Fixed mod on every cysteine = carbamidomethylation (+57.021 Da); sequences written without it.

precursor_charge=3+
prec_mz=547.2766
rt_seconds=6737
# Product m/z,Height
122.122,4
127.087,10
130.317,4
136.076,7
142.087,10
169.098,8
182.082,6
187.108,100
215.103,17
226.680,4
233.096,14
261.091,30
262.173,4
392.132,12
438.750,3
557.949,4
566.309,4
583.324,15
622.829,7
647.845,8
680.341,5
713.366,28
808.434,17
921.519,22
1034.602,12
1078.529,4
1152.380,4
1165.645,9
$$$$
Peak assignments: 136.08 (Y immonium) | 182.08 (y1) | 187.11 (a2) | 215.10 (b2) | 233.10 (internal ME-CO) | 261.09 (internal ME) | 392.13 (internal MEM) | 583.32 (y9²⁺) | 647.85 (y10²⁺) | 680.34 (y5) | 713.37 (y11²⁺) | 808.43 (y6) | 921.52 (y7) | 1034.60 (y8) | 1165.65 (y9)
ID: DVMEMLLKRVENY (very high, 99%)
Elemental formula: C71H118N18O22S2 | Explained intensity: 81% | Bond coverage: 8 of 12 | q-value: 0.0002 | Source protein: Protein split ends isoform X1 (LOC113492996, A0A7E5VE49)

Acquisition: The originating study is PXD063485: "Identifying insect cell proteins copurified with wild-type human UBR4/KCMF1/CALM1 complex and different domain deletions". The sample was obtained from Trichoplusia ni. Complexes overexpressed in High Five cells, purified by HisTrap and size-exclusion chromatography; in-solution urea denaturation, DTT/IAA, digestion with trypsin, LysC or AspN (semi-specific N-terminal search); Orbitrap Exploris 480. Conditions of this sample: strain: High Five cells; material: purified recombinant human UBR4/KCMF1/CALM1 complex with copurified insect proteins; extract: HisTrap affinity and size-exclusion purification. The digest was prepared with Asp-N. Setup: Orbitrap Exploris 480, HCD.